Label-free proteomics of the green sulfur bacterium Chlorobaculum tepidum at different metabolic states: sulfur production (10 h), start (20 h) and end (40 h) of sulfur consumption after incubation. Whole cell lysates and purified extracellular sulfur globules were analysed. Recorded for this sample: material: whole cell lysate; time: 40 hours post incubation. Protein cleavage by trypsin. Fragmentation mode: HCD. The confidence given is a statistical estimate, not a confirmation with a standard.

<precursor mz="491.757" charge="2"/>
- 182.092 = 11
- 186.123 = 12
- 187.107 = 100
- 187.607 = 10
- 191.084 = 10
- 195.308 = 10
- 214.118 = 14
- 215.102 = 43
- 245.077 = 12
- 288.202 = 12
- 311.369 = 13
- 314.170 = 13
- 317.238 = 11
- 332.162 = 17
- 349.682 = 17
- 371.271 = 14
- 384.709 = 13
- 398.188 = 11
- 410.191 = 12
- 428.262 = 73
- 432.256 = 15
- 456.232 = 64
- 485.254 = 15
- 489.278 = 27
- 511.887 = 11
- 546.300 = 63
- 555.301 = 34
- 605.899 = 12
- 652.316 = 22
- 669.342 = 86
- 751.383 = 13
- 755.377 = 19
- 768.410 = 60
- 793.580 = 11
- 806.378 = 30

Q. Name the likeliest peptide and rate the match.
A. DVVNVSGHR 0.99

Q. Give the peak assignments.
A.
ion	m/z
int. VN-CO	186.123
a2	187.107
int. VN	214.118
b2	215.102
b3	314.170
y7^2+	384.709
y4	456.232
y5	555.301
y6-NH3	652.316
y6	669.342
y7-NH3	751.383
y7	768.410

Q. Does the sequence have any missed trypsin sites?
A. No, none.